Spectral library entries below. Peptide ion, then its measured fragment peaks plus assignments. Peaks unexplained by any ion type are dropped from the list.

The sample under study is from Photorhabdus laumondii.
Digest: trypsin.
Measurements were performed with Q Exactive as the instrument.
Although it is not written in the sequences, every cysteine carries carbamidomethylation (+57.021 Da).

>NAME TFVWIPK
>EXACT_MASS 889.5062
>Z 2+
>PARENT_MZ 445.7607
| peak_mz | Rel. Int. | assignment |
| :--- | :--- | :--- |
| 70.066 | 13 | imm P |
| 72.082 | 11 | imm V |
| 74.061 | 17 | a1 |
| 84.081 | 5 | imm K-NH3 |
| 86.097 | 17 | imm L/I |
| 101.108 | 2 | imm K |
| 120.081 | 22 | imm F |
| 129.102 | 7 | y1-H2O |
| 130.087 | 3 | y1-NH3 |
| 147.113 | 8 | y1 |
| 159.092 | 5 | imm W |
| 219.149 | 6 | int FV-CO |
| 221.129 | 100 | a2 |
| 226.155 | 9 | y2-H2O |
| 231.114 | 1 | b2-H2O |
| 244.166 | 83 | y2 |
| 247.144 | 2 | int FV |
| 249.123 | 27 | b2 |
| 258.160 | 2 | int VW-CO |
| 272.176 | 3 | int WI-CO |
| 286.155 | 20 | int VW |
| 300.169 | 2 | int WI |
| 321.702 | 1 | y5++ |
| 348.191 | 4 | b3 |
| 357.249 | 8 | y3 |
| 399.245 | 2 | int VWI |
| 433.224 | 4 | int FVW |
| 534.274 | 1 | b4 |
| 543.329 | 10 | y4 |
| 642.398 | 16 | y5 |
| 789.464 | 2 | y6 |
Chance of being right: 99%